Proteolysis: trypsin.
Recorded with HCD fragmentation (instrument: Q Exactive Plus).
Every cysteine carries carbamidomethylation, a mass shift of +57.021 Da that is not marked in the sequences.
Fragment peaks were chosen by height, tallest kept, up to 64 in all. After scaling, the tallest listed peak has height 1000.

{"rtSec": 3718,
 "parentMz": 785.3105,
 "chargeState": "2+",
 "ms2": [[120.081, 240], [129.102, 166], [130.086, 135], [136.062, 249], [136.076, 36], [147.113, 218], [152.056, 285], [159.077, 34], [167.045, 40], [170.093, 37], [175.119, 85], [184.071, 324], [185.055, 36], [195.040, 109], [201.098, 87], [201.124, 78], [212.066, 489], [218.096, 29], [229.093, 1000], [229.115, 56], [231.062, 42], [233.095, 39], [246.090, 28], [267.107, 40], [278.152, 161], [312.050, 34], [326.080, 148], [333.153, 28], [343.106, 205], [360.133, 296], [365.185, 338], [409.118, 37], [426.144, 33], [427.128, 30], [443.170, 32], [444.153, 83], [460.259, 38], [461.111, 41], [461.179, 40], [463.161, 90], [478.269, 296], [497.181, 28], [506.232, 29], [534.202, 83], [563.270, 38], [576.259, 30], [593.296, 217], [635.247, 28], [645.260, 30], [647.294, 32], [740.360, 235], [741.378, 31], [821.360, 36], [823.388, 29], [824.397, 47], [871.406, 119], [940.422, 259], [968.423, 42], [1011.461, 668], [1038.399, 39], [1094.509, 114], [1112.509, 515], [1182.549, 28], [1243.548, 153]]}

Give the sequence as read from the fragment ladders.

Precursor record: m/z 785.3105 | charge 2+ | neutral mass 1568.606 Da.

y series, read from the C-terminus, starting from water plus a proton (19.018):
y1 147.113: +128.095 = K
y2 278.152: +131.039 = M
y3 365.185: +87.033 = S
y4 478.269: +113.084 = L/I
y5 593.296: +115.027 = D
y6 740.360: +147.064 = F
y7 871.406: +131.046 = M
y8 1038.399: +166.993 = S(+79.97)
MH+ minus the last y ion: 531.21 = a gap, not read here

Starting from a proton (1.007), the b series reads from the N-terminus:
b2 229.093: +228.086 = a gap that could be M + P, or N + N
b3 360.133: +131.040 = M
b4 461.179: +101.046 = T

Given the precursor mass, the b ion at 461.179 and the y ion at 1038.399 break bonds that are 71.04 apart: A

So far the sequence reads [228.086]MTAS(ph)MFDLSMK, with masses in place of the unread parts. L is written for L/I.

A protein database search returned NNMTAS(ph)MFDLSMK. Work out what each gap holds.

The gap of 228.086 is NN, calculated 228.086.
Total: 1568.607 Da calculated, 1568.606 Da from the precursor.

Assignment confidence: 99%
Fragment ions:
ion	m/z
immonium F	120.08
y1-H2O+	129.10
y1-NH3+	130.09
y1+	147.11
a2+	201.10
int. LS	201.12
b2-NH3+	212.07
int. NM-CO	218.10
b2+	229.09
int. MT	233.10
int. NM	246.09
y2+	278.15
b3-NH3+	343.11
b3+	360.13
y3+	365.19
b4-H2O+	443.17
b4-NH3+	444.15
y4-H2O+	460.26
b4+	461.18
y4+	478.27
y9-H3PO4++	506.23
y5+	593.30
y6+	740.36
y7+	871.41
y8-H3PO4+	940.42
y9-H3PO4+	1011.46
y8+	1038.40
y10-H3PO4+	1112.51
y11-H3PO4+	1243.55